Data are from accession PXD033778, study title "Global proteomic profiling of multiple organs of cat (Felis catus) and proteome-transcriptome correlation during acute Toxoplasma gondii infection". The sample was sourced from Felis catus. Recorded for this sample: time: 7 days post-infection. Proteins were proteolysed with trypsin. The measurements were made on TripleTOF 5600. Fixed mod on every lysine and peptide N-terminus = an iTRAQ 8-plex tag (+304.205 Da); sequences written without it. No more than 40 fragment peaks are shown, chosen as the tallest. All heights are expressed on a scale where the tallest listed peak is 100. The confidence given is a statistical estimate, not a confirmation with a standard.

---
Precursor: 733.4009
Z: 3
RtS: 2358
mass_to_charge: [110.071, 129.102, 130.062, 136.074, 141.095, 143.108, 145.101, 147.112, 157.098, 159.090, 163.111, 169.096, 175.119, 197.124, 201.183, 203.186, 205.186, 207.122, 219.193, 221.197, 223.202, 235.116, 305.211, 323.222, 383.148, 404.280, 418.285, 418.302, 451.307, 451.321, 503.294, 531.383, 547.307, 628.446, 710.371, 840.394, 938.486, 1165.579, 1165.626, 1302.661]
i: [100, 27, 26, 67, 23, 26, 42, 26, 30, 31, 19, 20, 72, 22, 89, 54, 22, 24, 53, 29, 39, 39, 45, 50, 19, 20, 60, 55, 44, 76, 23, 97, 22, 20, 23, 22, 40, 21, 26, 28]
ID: LLPHMHNIVEYMLQR - high
PTMs: only the fixed ones
Theoretical neutral mass: 2197.1807 Da
Intensity explained: 35%
Bonds covered: 9 of 14
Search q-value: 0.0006
From protein: Importin N-terminal domain-containing protein (TNPO1, A0ABI7YDY2)
Order not fixed by the main ion series: H4-M5, N7-I8, V9-E10, M12-Q14
Peak labels: 110.071 = Imm-H, 136.074 = Imm-Y, 175.119 = y_1, 418.302 = b_1, 531.383 = b_2, 547.307 = y_4, 628.446 = b_3, 710.371 = y_5, 938.486 = y_7, 1165.626 = y_9, 1302.661 = y_10